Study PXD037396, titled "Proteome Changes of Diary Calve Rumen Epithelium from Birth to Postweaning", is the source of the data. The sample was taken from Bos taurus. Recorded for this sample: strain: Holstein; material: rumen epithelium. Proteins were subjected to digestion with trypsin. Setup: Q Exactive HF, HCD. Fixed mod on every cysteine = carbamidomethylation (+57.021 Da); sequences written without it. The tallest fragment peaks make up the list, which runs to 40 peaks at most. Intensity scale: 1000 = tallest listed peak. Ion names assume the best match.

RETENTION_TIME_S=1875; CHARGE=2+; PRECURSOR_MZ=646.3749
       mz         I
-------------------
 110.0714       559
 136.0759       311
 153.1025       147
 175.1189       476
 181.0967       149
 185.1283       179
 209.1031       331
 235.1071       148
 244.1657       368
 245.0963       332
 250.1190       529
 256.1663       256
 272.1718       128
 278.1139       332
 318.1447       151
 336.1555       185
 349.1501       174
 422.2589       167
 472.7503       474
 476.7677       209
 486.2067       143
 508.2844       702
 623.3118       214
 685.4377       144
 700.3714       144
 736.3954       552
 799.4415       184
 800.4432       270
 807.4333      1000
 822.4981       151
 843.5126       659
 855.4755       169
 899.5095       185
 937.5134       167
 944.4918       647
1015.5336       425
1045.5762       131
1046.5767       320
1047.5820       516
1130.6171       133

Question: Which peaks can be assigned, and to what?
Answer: immonium H at 110.0714, y1 at 175.1189, b3 at 256.1663, b2 at 185.1283, y8 at 937.5134, y7 at 822.4981, y6 at 685.4377

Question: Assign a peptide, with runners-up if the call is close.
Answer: LAAVDHINAVIR
Match confidence: 99%